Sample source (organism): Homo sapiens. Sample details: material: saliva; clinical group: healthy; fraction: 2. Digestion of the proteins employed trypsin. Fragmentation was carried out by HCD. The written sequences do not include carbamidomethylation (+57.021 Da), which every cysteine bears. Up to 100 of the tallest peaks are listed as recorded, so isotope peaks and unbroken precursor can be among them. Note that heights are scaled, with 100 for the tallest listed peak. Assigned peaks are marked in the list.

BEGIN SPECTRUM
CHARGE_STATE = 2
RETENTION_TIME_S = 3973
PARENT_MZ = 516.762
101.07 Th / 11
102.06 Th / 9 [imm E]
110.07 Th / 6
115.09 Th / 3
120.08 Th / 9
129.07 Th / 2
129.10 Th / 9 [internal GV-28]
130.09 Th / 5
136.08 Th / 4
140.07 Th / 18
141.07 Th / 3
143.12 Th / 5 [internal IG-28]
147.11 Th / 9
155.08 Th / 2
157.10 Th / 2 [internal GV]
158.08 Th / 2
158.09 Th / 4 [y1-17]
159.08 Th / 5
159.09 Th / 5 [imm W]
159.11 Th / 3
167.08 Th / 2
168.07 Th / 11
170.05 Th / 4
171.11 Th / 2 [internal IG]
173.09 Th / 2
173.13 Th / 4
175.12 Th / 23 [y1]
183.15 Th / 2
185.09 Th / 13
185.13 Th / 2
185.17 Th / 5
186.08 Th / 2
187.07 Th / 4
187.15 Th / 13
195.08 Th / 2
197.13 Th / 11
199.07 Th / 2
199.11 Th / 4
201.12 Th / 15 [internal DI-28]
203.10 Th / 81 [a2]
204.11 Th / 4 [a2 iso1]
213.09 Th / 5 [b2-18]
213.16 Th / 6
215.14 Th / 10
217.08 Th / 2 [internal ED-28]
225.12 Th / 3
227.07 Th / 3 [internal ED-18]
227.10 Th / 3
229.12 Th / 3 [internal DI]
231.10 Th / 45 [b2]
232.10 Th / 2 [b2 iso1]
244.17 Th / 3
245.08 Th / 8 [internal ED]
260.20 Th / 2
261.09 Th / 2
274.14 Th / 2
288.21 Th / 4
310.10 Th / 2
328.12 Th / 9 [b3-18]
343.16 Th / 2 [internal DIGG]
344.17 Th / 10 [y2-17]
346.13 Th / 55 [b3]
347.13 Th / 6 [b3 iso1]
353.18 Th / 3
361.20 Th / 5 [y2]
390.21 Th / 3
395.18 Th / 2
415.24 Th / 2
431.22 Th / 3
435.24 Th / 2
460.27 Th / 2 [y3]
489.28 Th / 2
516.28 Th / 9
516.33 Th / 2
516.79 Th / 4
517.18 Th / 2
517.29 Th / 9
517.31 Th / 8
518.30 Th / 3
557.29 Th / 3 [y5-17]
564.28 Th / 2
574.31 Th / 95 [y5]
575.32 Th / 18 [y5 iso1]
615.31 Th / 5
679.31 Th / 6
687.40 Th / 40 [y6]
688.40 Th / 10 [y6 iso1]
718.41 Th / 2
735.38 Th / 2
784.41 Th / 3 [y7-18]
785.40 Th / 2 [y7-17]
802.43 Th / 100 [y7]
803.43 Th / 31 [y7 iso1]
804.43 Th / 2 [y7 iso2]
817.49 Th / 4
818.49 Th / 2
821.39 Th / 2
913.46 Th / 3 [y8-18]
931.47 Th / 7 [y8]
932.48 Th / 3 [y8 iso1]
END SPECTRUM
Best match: TEDIGGVWR 0.99
Modified residues: none; Chemical formula: C45H69N13O15; Calculated monoisotopic mass: 1031.5036 Da; Protein's organism: Homo sapiens